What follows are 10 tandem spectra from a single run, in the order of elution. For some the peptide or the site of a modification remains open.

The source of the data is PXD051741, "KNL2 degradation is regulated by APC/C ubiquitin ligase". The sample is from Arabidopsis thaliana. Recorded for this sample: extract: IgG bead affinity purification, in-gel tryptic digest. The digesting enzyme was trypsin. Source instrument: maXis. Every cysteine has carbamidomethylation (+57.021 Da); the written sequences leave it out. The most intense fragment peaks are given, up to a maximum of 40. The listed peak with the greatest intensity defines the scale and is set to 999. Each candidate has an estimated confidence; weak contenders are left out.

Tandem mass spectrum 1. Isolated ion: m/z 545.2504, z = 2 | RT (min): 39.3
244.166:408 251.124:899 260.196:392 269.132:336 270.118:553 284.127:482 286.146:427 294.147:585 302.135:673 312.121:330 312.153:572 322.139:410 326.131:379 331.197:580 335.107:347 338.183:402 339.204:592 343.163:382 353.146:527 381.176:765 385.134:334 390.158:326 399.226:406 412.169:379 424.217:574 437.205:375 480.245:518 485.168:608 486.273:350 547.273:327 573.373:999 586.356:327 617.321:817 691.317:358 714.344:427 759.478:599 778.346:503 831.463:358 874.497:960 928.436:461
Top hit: PDVSFYSM[Oxidation]K
Conf.: less likely
Other candidates: none found
Ion assignments: 294.15 (y2) | 312.15 (b3) | 381.18 (y3) | 480.25 (y4-CH4SO) | 691.32 (y5) | 714.34 (y6-CH4SO) | 778.35 (y6) | 928.44 (y8-CH4SO)

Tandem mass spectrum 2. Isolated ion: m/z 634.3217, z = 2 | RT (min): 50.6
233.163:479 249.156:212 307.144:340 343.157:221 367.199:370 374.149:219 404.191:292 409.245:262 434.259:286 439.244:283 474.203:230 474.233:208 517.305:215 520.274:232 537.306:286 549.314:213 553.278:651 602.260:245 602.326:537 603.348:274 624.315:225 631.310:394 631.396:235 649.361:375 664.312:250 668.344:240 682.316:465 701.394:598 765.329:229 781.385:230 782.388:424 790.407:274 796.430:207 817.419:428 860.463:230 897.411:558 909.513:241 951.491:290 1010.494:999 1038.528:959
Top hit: IDTEALFAVCK picked at isotope +1
Conf.: less likely
Other candidates: DQDLFFQQVK (less likely)
Ion assignments under the best match: 307.14 (y2) | 624.32 (y5) | 790.41 (b7) | 1038.53 (y9)

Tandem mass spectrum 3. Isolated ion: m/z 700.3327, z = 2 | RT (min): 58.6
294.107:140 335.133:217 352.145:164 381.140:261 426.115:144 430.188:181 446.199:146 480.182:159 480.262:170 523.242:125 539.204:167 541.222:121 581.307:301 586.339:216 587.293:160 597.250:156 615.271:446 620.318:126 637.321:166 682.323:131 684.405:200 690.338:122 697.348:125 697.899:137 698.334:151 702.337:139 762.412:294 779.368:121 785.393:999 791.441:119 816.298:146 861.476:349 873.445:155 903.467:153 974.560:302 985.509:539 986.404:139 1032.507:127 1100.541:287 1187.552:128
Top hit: DPSDSIFGTFGTR
Conf.: highly likely
Other candidates: none found
Ion assignments: 480.26 (y4) | 581.31 (y5) | 597.25 (b6-H2O) | 615.27 (b6) | 620.32 (y6-H2O) | 785.39 (y7) | 985.51 (y9) | 1100.54 (y10) | 1187.55 (y11)

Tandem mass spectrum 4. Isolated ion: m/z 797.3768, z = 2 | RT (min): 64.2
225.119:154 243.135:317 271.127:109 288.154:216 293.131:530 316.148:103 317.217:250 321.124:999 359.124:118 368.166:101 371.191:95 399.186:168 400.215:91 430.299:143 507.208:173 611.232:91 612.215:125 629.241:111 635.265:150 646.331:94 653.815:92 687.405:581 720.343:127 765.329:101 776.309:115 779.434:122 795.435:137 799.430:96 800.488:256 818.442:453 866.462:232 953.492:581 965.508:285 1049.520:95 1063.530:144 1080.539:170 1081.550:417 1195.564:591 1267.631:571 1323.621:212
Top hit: [Acetyl]-DLQDDFMGGAEIIK
Conf.: less likely
Other candidates: none found
Ion assignments: 243.14 (a2) | 271.13 (b2) | 371.19 (a3) | 399.19 (b3) | 611.23 (b5-H2O) | 612.22 (b5-NH3) | 629.24 (b5) | 687.41 (y7) | 776.31 (b6) | 818.44 (y8) | 965.51 (y9) | 1080.54 (y10) | 1195.56 (y11) | 1323.62 (y12)

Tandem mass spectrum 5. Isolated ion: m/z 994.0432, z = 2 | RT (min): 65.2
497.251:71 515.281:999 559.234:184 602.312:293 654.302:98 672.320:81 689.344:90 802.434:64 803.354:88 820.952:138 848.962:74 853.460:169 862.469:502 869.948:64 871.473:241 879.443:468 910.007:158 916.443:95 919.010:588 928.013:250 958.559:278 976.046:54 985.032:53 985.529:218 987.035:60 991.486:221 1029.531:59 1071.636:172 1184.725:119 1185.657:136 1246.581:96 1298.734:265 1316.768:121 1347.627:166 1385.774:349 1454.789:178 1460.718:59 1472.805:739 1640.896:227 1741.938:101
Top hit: LLPSLITYNTLIDGYCK picked at isotope +3
Conf.: more likely than not
Other candidates: none found
Ion assignments: 879.44 (y15(2+)) | 1246.58 (y10) | 1347.63 (y11) | 1460.72 (y12)

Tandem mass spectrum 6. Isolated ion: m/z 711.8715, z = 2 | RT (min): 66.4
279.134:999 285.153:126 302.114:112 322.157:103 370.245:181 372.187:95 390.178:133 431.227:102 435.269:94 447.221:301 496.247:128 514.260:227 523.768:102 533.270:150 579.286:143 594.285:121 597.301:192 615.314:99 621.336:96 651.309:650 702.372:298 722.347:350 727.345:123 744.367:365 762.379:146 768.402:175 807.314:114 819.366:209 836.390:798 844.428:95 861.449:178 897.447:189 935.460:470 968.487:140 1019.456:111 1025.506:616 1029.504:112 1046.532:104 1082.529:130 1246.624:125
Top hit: GIGGLGAEFADIFR
Conf.: almost certain
Other candidates: none found
Ion assignments: 285.15 (b4) | 435.27 (y3) | 533.27 (y4-NH3) | 621.34 (y5) | 768.40 (y6) | 897.45 (y7) | 968.49 (y8) | 1025.51 (y9)

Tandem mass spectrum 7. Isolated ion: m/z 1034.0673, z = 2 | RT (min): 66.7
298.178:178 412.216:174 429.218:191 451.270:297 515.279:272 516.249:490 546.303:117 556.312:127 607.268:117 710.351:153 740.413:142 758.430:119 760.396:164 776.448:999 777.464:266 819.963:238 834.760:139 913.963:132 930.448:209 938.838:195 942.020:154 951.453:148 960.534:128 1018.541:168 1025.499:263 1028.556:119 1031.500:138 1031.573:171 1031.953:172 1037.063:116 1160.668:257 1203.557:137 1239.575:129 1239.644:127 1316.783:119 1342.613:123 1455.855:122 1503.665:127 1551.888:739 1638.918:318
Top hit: PSLMSPPPVQEGGLLLYLR
Conf.: more likely than not
Other candidates: none found
Ion assignments: 298.18 (b3) | 429.22 (b4) | 451.27 (y3) | 516.25 (b5) | 710.35 (b7) | 776.45 (y14(2+)) | 819.96 (y15(2+)) | 942.02 (y17(2+)) | 1203.56 (b12-NH3) | 1551.89 (y14) | 1638.92 (y15)

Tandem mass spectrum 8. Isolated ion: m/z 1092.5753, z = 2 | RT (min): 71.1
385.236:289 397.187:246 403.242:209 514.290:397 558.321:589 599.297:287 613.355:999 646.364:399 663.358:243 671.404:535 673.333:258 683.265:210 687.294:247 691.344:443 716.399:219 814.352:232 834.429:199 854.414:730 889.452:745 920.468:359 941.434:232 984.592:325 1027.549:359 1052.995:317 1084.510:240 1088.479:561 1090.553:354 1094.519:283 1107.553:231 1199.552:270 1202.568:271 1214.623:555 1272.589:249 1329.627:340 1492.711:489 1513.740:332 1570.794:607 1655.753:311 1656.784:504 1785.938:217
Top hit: YFHSNDNPIIAGALLGVGIVN
Conf.: highly likely
Other candidates: none found
Protein match: 26S proteasome non-ATPase regulatory subunit 2 homolog A (RPN1A, Q9SIV2); Location: 437-457
Ion assignments: 558.32 (y6) | 671.40 (y7) | 920.47 (b18(2+)) | 1088.48 (b9) | 1272.59 (b11) | 1329.63 (b12) | 1513.74 (b14)

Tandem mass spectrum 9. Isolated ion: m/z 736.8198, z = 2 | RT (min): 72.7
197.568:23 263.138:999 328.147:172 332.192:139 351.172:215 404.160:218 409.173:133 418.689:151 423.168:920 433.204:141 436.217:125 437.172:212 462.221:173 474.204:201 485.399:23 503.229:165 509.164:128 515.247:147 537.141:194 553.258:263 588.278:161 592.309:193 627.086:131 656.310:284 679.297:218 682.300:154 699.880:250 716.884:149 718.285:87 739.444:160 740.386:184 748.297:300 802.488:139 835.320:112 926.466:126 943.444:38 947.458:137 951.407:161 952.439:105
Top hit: VDFAAM[Oxidation]NWVCPF
Conf.: more likely than not
Other candidates: none found
Ion assignments: 263.14 (y2) | 404.16 (int AAM[Oxidation]N) | 423.17 (y3) | 433.20 (b4) | 748.30 (b7-NH3) | 951.41 (b8)

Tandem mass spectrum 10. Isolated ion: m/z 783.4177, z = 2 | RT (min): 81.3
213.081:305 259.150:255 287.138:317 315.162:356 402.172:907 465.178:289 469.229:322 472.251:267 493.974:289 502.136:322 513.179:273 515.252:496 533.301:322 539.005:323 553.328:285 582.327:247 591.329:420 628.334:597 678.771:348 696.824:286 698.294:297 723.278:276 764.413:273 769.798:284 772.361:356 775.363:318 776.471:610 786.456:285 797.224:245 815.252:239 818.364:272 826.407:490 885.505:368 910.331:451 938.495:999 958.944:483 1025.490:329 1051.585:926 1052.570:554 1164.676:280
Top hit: [Acetyl]-LMDIIINSLYSNK
Conf.: about even
Other candidates: none found
Ion assignments: 259.15 (a2) | 287.14 (b2) | 402.17 (b3) | 515.25 (b4) | 628.33 (b5) | 938.50 (y8) | 1051.59 (y9) | 1164.68 (y10)